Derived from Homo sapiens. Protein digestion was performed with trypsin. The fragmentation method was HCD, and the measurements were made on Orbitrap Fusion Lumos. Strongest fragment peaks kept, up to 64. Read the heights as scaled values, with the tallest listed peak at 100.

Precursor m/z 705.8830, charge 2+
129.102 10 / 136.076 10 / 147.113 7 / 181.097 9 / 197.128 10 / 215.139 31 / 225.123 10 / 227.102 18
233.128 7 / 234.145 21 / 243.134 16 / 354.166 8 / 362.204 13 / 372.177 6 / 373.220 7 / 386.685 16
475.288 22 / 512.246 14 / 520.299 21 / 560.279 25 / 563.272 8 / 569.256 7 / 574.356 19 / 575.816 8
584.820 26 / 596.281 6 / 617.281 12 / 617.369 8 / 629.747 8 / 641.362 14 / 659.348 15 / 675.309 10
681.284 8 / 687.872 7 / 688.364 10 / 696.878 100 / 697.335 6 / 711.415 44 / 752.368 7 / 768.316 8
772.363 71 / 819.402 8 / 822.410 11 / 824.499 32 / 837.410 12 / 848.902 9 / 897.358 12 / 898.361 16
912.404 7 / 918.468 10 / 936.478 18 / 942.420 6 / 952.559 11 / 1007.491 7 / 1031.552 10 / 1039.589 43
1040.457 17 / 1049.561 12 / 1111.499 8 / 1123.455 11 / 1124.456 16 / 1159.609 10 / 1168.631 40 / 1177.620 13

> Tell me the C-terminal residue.
It is lysine (K).

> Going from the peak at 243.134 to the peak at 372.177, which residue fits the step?
Gap: 129.043 | Match: glutamate (E) | Residue mass: 129.043

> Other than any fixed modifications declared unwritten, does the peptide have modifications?
No, none to report.

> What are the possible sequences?
ELESQLHVLQSK, probability 0.99

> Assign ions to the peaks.
ion	m/z
y1-18	129.102
y1	147.113
a2	215.139
b2-18	225.123
y2	234.145
b2	243.134
b3-18	354.166
y3	362.204
b3	372.177
y4	475.288
y9^2	520.299
b5-18	569.256
y5	574.356
y10-18^2	575.816
y10^2	584.820
y11^2	641.362
p-18^2	696.878
y6	711.415
b7-18	819.402
y7	824.499
b7	837.410
b8-18	918.468
b8	936.478
y8	952.559
b9-18	1031.552
y9	1039.589
b9	1049.561
b10-18	1159.609
y10	1168.631
b10	1177.620